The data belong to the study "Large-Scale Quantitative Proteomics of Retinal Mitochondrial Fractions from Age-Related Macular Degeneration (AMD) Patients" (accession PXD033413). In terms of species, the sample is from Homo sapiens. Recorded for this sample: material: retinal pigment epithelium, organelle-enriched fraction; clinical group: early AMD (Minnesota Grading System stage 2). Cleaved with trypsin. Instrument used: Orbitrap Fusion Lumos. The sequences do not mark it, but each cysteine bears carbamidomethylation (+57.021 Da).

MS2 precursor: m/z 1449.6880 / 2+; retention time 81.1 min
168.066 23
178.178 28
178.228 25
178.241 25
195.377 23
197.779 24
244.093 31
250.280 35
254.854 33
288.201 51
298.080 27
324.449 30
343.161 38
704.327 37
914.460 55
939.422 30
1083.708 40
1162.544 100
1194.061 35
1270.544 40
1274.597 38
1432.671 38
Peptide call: DAGVQPEEISYINAHATSTPLGDAAENK (possible, 60%); anything else (possible, 40%)
Fragment annotation:
244.093	b3
343.161	b4
704.327	y7
914.460	y9